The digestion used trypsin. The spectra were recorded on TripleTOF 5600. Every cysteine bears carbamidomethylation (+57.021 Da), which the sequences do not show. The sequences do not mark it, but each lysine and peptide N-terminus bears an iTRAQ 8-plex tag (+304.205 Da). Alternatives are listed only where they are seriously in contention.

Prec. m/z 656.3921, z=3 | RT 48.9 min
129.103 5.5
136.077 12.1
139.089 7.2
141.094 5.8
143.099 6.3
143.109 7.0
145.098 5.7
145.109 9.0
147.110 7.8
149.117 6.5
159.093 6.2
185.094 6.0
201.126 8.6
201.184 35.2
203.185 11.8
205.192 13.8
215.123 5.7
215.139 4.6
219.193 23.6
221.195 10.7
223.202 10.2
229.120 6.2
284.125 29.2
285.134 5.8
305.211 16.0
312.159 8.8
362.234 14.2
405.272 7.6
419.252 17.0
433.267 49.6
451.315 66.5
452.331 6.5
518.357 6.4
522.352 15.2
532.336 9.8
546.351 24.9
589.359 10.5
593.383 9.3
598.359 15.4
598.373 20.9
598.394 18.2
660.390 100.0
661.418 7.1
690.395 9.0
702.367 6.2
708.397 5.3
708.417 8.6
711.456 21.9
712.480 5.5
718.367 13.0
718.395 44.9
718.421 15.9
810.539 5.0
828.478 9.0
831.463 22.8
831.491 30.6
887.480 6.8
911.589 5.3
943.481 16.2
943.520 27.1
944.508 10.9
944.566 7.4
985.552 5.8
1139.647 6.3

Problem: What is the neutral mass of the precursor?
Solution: 1966.154 Da, found by subtracting 1.00728 from the m/z and multiplying the difference by 3.

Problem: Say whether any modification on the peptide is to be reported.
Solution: None.

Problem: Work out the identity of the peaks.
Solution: y1 +K (451.315), y2 +F (598.394), y3 +L (711.456), y4 +V (810.539), y5 +T (911.589), b1 +G (362.234), b2 +A (433.267), b3 +L (546.351), b4 +N (660.390), b6 +PA (828.478), b7 +D (943.520), b9-18 (1139.647), a2 (405.272), a3 (518.357), int PAD (284.125), whole tag (305.211)

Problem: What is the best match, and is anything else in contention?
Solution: GALNPADITVLFK [99%]

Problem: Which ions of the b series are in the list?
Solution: b1, b2, b3, b4, b6 and b7.

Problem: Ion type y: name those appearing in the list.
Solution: y1, y2, y3, y4 and y5.

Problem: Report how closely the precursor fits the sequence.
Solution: Using the theoretical m/z of 656.3977, one obtains an error of -8.5 ppm.

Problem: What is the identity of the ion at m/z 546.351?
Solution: The ion b3 accounts for m/z 546.351: the first 3 residues (GAL), charge 1+.